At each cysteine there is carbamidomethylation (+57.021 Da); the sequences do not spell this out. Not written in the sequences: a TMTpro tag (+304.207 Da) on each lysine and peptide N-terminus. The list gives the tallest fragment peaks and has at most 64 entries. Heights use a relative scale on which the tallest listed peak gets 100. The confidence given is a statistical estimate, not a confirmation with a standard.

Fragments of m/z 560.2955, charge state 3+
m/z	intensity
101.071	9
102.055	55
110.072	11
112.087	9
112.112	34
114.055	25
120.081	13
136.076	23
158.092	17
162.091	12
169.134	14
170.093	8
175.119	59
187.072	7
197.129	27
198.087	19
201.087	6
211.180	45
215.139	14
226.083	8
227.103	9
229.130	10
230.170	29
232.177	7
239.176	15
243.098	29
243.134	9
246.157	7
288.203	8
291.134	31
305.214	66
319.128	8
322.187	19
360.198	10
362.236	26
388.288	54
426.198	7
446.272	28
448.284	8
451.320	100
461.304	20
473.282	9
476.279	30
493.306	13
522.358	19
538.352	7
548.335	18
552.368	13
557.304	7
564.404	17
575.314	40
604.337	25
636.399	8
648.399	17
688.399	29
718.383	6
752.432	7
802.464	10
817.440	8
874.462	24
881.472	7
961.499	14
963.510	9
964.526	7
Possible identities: {"GNQNSGEIESLAR": "99%"}
Modified residues: only the fixed ones; Formula: C62[13C]7H116N20[15N]2O26; Monoisotopic mass: 1677.8607 Da; Explained intensity: 38%; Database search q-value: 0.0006; From protein: Cysteine proteinase inhibitor 3 (CYS3, Q41906); Observed mass: 1677.865 Da
Assignments:
- 101.071: Q immonium
- 102.055: E immonium
- 112.087: R-NH3 immonium
- 158.092: y1-NH3
- 175.119: y1
- 229.130: y2-NH3
- 246.157: y2
- 305.214: whole tag
- 362.236: b1
- 446.272: y4
- 448.284: a2
- 476.279: b2
- 557.304: y5-H2O
- 575.314: y5
- 604.337: b3
- 688.399: y6
- 718.383: b4
- 817.440: y7
- 874.462: y8
- 961.499: y9

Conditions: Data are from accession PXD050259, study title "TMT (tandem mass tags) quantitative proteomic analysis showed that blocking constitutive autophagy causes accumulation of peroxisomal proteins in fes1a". The sample was taken from Arabidopsis thaliana. The sample: material: seedlings; medium: MS solid medium. Enzyme used for proteolysis: trypsin. The instrument was Q Exactive HF, and the fragmentation method was HCD.